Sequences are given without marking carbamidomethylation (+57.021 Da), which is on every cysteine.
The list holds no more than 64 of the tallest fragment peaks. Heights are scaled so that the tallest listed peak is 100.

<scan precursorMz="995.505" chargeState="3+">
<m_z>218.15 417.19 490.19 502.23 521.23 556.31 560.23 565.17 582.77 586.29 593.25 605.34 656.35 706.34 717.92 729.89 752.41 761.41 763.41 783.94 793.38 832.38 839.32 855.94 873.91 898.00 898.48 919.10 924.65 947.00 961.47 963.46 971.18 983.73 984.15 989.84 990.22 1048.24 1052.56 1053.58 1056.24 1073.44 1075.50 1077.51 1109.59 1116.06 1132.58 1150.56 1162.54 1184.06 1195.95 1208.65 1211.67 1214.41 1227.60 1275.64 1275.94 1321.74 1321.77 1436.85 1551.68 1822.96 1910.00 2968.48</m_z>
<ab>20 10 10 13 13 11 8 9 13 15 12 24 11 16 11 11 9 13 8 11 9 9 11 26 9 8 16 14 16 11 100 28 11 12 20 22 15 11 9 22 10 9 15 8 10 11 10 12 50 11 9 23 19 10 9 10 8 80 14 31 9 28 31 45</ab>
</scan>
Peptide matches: no confident match
Neutral mass: 2983.493 Da

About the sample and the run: Derived from Mus musculus. Conditions of this sample: material: sperm from caudal epididymis; time: 8 weeks old; multiplexed genotypes: Tmem232 knockout and wild type. Digest: trypsin. Tandem mass spectra were obtained on timsTOF Pro. Multiply charged fragments may be listed at their singly charged m/z, since the data were charge-deconvoluted.